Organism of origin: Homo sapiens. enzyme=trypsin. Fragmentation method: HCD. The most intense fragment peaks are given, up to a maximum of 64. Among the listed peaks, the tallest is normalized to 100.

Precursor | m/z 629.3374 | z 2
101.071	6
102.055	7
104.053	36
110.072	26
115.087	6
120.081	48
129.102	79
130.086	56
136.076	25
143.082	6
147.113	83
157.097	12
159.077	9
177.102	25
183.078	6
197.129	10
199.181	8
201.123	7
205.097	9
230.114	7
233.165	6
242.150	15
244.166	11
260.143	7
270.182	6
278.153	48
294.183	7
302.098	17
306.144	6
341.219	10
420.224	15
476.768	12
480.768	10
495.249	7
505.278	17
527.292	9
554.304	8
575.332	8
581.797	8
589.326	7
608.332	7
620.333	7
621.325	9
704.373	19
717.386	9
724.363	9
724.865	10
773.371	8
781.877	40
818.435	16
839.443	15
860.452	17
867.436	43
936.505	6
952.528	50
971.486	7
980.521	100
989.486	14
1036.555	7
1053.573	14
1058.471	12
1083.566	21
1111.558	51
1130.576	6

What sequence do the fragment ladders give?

Since the precursor at m/z 629.3374 has charge 2+, its neutral mass is 1256.660 Da.

From the C-terminus, the y series, with water plus one proton (19.018) as its origin:
y1 147.113: +128.095 = K
y2 278.153: +131.040 = M
y4 554.304: +276.151 = perhaps L/I + Y (order unknown)
y6 839.443: +285.139 = perhaps E + R, or V + W (order unknown)
y7 952.528: +113.085 = L/I
y8 1053.573: +101.045 = T
From the final y ion to the whole peptide (MH+): 204.09 = perhaps F + G (order unknown)

Starting from a proton (1.007), the b series reads from the N-terminus:
b2 205.097: +204.090 = perhaps F + G (order unknown)
b3 306.144: +101.047 = T
b5 575.332: +269.188 = perhaps L/I + R (order unknown)
b6 704.373: +129.041 = E
b7 867.436: +163.063 = Y
b8 980.521: +113.085 = L/I
b9 1111.558: +131.037 = M
Gap between the last b ion and the whole peptide (MH+, less water): 128.10 = K

The complement of y 839.443 lies 156.10 from b 575.332: R

These steps get as far as [204.090]TLREYLMK, leaving the gaps open. L = Leu or Ile.

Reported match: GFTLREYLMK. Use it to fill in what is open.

204.090 = GF (calculated 204.090)
Peptide mass: 1256.659 Da (calculated).

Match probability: 0.99
Interpreted peaks: 980.52 -> b8, 147.11 -> y1, 129.10 -> y1-H2O, 130.09 -> y1-NH3, 1111.56 -> b9, 952.53 -> y7, 278.15 -> y2, 120.08 -> F immonium, 867.44 -> b7, 104.05 -> M immonium, 177.10 -> a2, 136.08 -> Y immonium, 1083.57 -> a9, 704.37 -> b6, 839.44 -> y6, 420.22 -> y6^2, 1053.57 -> y8, 476.77 -> y7^2, 205.10 -> b2, 527.29 -> y8^2, 575.33 -> b5, 554.30 -> y4, 620.33 -> parent-H2O^2, 260.14 -> y2-H2O, 102.06 -> E immonium, 1036.56 -> y8-NH3, 306.14 -> b3